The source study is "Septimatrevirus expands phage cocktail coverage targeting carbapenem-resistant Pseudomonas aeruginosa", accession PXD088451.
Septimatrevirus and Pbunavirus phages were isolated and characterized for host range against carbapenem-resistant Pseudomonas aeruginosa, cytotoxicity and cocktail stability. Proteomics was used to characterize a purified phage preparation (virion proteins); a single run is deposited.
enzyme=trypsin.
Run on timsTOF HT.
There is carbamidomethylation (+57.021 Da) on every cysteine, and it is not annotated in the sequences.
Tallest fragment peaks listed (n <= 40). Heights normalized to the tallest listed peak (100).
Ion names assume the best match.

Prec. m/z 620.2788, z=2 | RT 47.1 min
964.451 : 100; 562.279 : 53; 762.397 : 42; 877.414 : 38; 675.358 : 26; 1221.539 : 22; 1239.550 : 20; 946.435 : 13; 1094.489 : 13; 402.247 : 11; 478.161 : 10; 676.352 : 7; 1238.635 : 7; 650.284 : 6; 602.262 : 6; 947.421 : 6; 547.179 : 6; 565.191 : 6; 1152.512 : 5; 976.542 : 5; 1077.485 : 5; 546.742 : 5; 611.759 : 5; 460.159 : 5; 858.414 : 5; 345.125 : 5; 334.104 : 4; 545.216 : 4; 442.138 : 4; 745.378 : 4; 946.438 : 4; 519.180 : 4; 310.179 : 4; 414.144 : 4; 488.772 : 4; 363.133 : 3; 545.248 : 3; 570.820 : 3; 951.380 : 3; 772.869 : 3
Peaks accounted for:
- 402.247: y3 +LNR
- 562.279: y4 +C
- 675.358: y5 +I
- 762.397: y6 +S
- 877.414: y7 +D
- 964.451: y8 +S
- 1152.512: y10 +GM
- 363.133: b4
- 478.161: b5 +D
- 565.191: b6 +S
- 951.380: b9 +ICL
- 545.248: y4-NH3
- 946.438: y8-H2O
- 947.421: y8-NH3
- 1077.485: y9-H2O
- 345.125: b4-H2O
- 547.179: b6-H2O
- 611.759: p-NH3²⁺
- 1239.550: p
Assignment: SGMSDSICLNR
Assignment confidence: firm, 99%
Modified residues: only the fixed ones | Chemical formula: C47H82N16O19S2 | Monoisotopic mass: 1238.5384 Da | Mass error: +3.8 ppm | Explained intensity: 73% | Cleavages seen: 8 of 10 | Precursor neutral mass: 1238.543 Da | Stretches of unproven order: G2-M3, N10-R11